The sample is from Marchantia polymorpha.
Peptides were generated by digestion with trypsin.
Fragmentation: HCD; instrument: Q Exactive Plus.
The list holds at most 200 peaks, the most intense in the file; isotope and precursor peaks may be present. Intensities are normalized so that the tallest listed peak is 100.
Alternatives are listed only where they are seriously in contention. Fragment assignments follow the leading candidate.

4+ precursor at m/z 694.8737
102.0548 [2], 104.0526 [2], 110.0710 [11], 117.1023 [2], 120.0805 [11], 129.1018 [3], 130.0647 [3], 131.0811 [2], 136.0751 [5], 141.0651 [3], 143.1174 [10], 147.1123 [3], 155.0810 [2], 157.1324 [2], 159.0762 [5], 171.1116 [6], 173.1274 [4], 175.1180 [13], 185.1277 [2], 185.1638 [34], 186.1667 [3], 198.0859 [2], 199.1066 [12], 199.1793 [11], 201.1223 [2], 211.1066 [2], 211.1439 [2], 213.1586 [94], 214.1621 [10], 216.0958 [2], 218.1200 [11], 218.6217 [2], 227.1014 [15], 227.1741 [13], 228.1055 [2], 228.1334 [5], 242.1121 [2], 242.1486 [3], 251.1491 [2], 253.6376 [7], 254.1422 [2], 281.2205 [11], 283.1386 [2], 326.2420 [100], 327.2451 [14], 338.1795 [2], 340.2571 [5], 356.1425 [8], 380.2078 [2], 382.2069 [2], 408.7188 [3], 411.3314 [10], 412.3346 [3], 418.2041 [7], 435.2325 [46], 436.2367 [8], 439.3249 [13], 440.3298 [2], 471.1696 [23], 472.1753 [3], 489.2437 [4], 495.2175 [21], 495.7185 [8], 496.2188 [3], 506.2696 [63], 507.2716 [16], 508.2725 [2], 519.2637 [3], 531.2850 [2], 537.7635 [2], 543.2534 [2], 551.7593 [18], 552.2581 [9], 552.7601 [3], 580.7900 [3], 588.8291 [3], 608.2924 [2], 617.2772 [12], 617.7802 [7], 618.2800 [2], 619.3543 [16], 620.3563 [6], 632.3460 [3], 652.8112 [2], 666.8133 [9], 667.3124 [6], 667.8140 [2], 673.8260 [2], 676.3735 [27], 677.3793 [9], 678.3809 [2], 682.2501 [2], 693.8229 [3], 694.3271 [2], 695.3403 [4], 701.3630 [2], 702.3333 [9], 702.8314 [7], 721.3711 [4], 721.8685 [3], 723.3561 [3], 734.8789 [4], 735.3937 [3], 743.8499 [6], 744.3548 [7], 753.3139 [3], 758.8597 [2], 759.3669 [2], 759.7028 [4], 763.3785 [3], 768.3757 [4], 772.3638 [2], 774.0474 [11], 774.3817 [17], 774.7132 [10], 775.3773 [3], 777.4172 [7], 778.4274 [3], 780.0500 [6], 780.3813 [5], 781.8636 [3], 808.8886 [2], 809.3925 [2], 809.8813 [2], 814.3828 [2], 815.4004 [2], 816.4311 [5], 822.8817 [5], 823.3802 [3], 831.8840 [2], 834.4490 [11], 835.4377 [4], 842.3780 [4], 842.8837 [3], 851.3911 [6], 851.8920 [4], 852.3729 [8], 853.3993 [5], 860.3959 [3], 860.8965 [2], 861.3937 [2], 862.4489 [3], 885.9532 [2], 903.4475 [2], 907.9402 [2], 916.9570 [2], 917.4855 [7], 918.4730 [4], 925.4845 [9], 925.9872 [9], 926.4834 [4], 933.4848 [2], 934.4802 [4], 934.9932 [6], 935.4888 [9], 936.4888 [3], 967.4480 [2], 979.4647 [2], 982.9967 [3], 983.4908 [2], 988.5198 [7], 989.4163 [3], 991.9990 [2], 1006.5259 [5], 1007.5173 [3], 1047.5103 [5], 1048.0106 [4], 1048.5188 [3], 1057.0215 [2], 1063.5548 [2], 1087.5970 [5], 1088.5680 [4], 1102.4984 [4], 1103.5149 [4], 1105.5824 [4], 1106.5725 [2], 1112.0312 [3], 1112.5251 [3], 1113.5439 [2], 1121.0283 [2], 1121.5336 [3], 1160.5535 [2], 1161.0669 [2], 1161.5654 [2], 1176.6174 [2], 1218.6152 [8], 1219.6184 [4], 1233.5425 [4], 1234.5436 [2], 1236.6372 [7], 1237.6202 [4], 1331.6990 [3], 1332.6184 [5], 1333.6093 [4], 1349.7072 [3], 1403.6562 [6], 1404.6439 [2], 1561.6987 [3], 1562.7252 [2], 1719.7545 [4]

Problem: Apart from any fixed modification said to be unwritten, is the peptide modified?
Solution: No, none to report.

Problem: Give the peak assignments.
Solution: 102.05 (immonium E); 104.05 (immonium M); 110.07 (immonium H); 131.08 (internal TG-CO); 136.08 (immonium Y); 141.07 (internal TG-H2O); 143.12 (internal AV-CO); 157.13 (internal IA-CO); 159.08 (internal TG); 171.11 (internal AV); 175.12 (y1+); 185.13 (internal IA); 185.16 (a2+); 186.17 (a2+ M+1); 198.09 (internal GTG-H2O); 199.11 (internal PE-CO); 199.18 (internal LL-CO); 211.14 (internal LP); 213.16 (b2+); 214.16 (b2+ M+1); 216.10 (internal GTG); 218.12 (y3++); 218.62 (y3++ M+1); 227.10 (internal PE); 227.17 (internal LL); 228.11 (internal PE M+1); 242.15 (internal GIA); 251.15 (internal HI); 253.64 (y4++); 254.14 (y4++ M+1); 283.14 (internal PNA); 326.24 (b3+); 327.25 (b3+ M+1); 338.18 (y2+); 340.26 (internal LLL); 356.14 (internal PEE); 380.21 (y7-H2O++); 382.21 (internal PNAV); 408.72 (y8-H2O++); 411.33 (a4+); 412.33 (a4+ M+1); 418.20 (y3-NH3+); 435.23 (y3+); 436.24 (y3+ M+1); 439.32 (b4+); 440.33 (b4+ M+1); 471.17 (internal PEED); 472.18 (internal PEED M+1); 489.24 (y4-NH3+); 506.27 (y4+); 507.27 (y4+ M+1); 508.27 (y4+ M+2); 519.26 (internal PNAVH); 619.35 (y5+); 620.36 (y5+ M+1); 632.35 (internal PNAVHI); 676.37 (y6+); 677.38 (y6+ M+1); 678.38 (y6+ M+2); 734.88 (y14-H2O++); 777.42 (y7+); 778.43 (y7+ M+1); 780.05 (y22+++); 780.38 (y22+++ M+1); 816.43 (y8-H2O+); 834.45 (y8+); 917.49 (y9-H2O+); 925.48 (y18-H2O++); 925.99 (y18-H2O++ M+1); 926.48 (y18-H2O++ M+2); 935.49 (y9+); 936.49 (y9+ M+1); 983.00 (y19-H2O++); 983.49 (y19-H2O++ M+1); 988.52 (b9-H2O+); 992.00 (y19++); 1047.51 (y20-H2O++); 1048.01 (y20-H2O++ M+1); 1048.52 (y20-H2O++ M+2); 1088.57 (y11-NH3+); 1112.03 (y21-H2O++); 1112.53 (y21-H2O++ M+1); 1218.62 (y12-H2O+); 1219.62 (y12-H2O+ M+1); 1236.64 (y12+); 1331.70 (y13-H2O+); 1349.71 (y13+)

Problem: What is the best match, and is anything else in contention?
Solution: VLLLPEEDPNAVHIMVATGTGIAPYR
Certainty: 0.99

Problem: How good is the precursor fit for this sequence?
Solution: Taking 694.8730 as the calculated m/z, the error equals +1.0 ppm.

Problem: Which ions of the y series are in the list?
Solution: y1, y2, y3, y4, y5, y6, y7, y8, y9, y12, y13, y19 and y22.

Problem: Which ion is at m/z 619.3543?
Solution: Ion: y5+. m/z: 619.3543. Corresponds to the last 5 residues (IAPYR), charge 1+.